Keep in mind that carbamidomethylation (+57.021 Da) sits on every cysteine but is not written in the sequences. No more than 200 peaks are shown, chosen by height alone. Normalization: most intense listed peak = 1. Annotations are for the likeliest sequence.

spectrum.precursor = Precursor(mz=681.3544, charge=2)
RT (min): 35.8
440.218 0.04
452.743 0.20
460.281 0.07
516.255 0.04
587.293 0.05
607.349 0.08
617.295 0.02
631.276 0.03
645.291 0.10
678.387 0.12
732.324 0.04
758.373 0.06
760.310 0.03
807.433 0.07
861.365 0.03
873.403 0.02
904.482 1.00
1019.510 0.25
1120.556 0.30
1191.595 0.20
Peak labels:
mz,ion
460.28,y4
607.35,y5
678.39,y6
807.43,y7
904.48,y8
452.74,y8^2
1019.51,y9
1120.56,y10
1191.60,y11
587.29,y11-18^2
440.22,b5-18
645.29,internal PEAFAE
Interpretation: GLATDPEAFAELK
Assignment confidence: 0.99
Theoretical neutral mass: 1360.6874 Da | Error: +5.0 ppm | Bonds covered: 8 of 12 | Neutral mass: 1360.694 Da | Residues whose order the peaks leave open: G1-L2, A10-K13

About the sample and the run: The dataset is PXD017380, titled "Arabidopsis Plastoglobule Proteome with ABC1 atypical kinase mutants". Sampled organism(s): Arabidopsis thaliana. Conditions of this sample: strain: Col-0; time: 2.5 weeks growth; medium: soil, 16 hour photoperiod. Protease for the digest: trypsin. The mass spectrometer was Q Exactive.